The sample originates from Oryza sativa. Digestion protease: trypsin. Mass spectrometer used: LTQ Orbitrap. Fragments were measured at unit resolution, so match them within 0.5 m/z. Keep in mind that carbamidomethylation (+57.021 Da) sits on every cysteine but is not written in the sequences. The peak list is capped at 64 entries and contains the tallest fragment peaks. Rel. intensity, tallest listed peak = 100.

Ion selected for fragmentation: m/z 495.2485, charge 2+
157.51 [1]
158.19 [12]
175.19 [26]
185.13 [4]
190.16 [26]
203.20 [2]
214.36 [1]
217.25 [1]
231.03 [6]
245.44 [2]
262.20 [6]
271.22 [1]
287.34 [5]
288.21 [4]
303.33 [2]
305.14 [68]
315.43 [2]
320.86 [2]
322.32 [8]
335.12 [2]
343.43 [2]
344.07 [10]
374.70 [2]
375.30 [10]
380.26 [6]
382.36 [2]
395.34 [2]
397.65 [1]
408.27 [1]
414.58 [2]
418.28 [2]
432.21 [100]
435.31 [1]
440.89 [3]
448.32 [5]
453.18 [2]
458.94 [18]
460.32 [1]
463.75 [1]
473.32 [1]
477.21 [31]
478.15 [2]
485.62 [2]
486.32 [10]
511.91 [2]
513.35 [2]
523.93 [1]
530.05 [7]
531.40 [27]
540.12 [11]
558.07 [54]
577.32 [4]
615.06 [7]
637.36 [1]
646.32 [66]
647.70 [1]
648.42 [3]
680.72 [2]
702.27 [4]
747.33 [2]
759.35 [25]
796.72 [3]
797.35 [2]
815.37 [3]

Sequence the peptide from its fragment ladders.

Precursor m/z 495.2485 at 2+ works out to 988.482 Da neutral mass.

y ladder as read from the C-terminus, with water plus a proton (19.018) as the base:
y1 175.19: +156.17 = R
y3 375.30: +200.11 = possibly A + E, or L/I + S, or T + V (order not shown)
y4 432.21: +56.91 = G
y5 531.40: +99.19 = V
y6 646.32: +114.92 = D
y7 759.35: +113.03 = L/I
Taking the last y ion from MH+ leaves 230.14 = possibly D + D, or E + T, or M + V (order not shown)

b series from the N-terminal end, starting value H+ (1.007):
b2 231.03: +230.02 = possibly D + D, or E + T, or M + V (order not shown)
b3 344.07: +113.04 = L/I
b4 458.94: +114.87 = D
b5 558.07: +99.13 = V
b6 615.06: +56.99 = G
b7 702.27: +87.21 = S
b8 815.37: +113.10 = L/I
Going from the last b ion to the whole peptide (MH+ minus water): 156.11 = R

Together the steps give [230.02]LDVGSLR, with each open stretch written as its mass. Read L as L or I.

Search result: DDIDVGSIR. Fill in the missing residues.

DD accounts for the 230.02 gap (calc. 230.054).
Peptide mass: 988.483 Da (calculated).

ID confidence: almost certain, 99%
Assignments:
ion	m/z
y_1	175.19
y_3	375.30
y_4	432.21
y_5	531.40
y_6	646.32
y_7	759.35
y_7++	380.26
b_2	231.03
b_3	344.07
b_4	458.94
b_5	558.07
b_6	615.06
b_7	702.27
b_8	815.37
y_1-NH3	158.19
y_5-H2O	513.35
b_5-H2O	540.12
b_8-H2O	797.35
precursor-H2O++	486.32